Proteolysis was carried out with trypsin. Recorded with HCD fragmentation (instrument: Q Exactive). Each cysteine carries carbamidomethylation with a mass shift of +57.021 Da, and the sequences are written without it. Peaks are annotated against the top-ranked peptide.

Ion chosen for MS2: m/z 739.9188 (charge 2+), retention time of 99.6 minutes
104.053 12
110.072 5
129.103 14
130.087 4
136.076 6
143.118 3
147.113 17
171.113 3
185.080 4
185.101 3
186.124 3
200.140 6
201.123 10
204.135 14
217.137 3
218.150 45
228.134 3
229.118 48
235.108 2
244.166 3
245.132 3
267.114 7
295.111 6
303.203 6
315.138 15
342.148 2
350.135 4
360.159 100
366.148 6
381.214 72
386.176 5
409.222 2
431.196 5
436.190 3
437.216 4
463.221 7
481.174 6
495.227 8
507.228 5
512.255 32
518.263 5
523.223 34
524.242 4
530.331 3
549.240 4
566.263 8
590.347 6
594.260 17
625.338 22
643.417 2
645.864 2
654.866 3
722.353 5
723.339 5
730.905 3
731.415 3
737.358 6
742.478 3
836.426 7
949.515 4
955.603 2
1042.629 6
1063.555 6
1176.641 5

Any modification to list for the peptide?
No reportable modification.

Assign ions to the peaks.
147.113 y1+
204.135 y2+
303.203 y3+
530.331 y5+
643.417 y6+
742.478 y7+
955.603 y9+
1042.629 y10+
590.347 y11++
654.866 y12++
171.113 b2+
437.216 b4+
524.242 b5+
737.358 b7+
836.426 b8+
949.515 b9+
1063.555 b10+
1176.641 b11+
129.103 y1-H2O+
130.087 y1-NH3+
186.124 y2-H2O+
645.864 y12-H2O++
143.118 a2+
409.222 a4+
731.415 parent-NH3++
110.072 H immonium

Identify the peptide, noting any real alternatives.
AVEHSNVVINLVGK
Assignment confidence: 99%

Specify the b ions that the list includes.
b2, b4, b5, b7, b8, b9, b10 and b11.

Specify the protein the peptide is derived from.
NADH dehydrogenase [ubiquinone] 1 alpha subcomplex subunit 9, mitochondrial (NDUFA9, A0A8V0ZX57, Gallus gallus), residues 120 to 133; number of other genes with the same peptide: 1.